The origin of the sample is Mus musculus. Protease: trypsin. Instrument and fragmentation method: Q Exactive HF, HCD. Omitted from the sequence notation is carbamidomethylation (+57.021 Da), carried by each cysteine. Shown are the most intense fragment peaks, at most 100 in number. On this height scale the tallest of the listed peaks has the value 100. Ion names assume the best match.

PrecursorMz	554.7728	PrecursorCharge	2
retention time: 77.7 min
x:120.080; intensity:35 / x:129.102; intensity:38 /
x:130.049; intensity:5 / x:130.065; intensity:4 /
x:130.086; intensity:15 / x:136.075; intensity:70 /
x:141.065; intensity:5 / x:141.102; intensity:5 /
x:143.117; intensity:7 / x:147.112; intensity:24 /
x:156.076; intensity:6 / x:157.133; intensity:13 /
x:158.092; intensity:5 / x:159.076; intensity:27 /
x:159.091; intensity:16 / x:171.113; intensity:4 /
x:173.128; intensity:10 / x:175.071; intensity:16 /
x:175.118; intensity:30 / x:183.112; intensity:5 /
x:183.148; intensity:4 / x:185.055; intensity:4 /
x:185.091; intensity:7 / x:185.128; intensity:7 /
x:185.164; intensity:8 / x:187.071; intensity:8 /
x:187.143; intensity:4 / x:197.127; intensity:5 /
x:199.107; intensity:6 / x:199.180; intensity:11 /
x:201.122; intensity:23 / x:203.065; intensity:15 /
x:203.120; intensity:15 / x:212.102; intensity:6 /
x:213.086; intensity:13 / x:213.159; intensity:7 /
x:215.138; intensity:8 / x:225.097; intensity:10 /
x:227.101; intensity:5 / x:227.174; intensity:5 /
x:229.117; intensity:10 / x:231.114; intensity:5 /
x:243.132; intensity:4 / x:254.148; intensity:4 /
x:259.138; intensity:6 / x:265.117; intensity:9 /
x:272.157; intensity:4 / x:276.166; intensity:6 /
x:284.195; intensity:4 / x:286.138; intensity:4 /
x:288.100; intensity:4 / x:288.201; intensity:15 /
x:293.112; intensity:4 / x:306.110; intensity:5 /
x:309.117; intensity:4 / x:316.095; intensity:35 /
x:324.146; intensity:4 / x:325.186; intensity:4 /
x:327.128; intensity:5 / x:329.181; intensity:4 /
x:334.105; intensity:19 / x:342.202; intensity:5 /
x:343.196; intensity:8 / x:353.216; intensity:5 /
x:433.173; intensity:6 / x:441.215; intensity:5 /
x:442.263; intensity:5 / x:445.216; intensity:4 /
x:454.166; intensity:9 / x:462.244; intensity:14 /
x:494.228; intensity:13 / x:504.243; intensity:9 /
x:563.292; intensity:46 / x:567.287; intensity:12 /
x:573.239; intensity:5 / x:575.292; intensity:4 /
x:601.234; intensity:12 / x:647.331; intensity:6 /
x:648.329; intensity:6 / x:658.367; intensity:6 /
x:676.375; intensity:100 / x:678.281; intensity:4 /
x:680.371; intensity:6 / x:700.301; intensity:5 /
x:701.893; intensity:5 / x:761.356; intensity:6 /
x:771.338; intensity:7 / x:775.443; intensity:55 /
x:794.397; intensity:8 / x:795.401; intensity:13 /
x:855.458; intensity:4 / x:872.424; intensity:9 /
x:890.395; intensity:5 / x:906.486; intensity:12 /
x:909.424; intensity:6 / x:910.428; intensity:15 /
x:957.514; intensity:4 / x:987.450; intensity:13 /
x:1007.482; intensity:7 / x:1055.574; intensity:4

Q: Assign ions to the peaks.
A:
y1 +R	175.12
y2 +T	276.17
y3 +W	462.24
y4 +T	563.29
y5 +L	676.38
y6 +V	775.44
y7 +M	906.49
b2 +DS	203.07
b3 +M	334.11
b4 +V	433.17
y1-17	158.09
y2-17	259.14
y3-17	445.22
y5-18	658.37
b2-18	185.06
b3-18	316.10
a2	175.07
a3	306.11
imm W	159.09

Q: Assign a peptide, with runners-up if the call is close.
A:
1. DSMVLTWTR	almost certain, 99%

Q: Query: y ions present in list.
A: y1, y2, y3, y4, y5, y6 and y7.

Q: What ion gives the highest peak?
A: Peak m/z 676.375 -> y5: the last 5 residues (LTWTR), charge 1+.